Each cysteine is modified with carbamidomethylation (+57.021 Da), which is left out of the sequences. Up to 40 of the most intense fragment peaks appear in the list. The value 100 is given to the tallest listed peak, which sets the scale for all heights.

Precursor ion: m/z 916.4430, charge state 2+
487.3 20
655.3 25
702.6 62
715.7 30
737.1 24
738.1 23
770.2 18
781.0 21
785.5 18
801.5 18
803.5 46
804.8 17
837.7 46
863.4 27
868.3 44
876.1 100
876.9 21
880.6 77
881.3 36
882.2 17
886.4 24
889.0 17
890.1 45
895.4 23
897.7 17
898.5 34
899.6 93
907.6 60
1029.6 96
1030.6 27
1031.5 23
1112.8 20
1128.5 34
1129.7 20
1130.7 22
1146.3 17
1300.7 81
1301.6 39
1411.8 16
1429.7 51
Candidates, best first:
- SALMEN(+0.98)GVLDVSYYAAK [95%]
Modified residues: deamidation on N6
Monoisotopic mass: 1830.8710 Da
Measured neutral mass: 1830.871 Da
Matched peaks:
ion	m/z
y6+	702.6
y7+	801.5
y9+	1029.6
y10+	1128.5
y12+	1300.7
y13+	1429.7
y13++	715.7
y14++	781.0
y15++	837.7
b8+	803.5
b11+	1130.7
y13-H2O+	1411.8
b8-H2O+	785.5
precursor-H2O++	907.6
y9+ 13C	1030.6
y10+ 13C	1129.7
y12+ 13C	1301.6

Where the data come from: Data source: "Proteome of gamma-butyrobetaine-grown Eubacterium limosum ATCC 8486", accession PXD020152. The sample under study is from Eubacterium limosum. Sample conditions: strain: ATCC 8486; genome: CP019962.1; material: cells; treatment: gamma-butyrobetaine as growth substrate; dose: 50 mM; medium: defined anaerobic low salt medium. The enzyme used for digestion was trypsin. Measurements were performed with Orbitrap Fusion as the instrument. Low-resolution MS/MS; allow 0.5 m/z on fragment masses.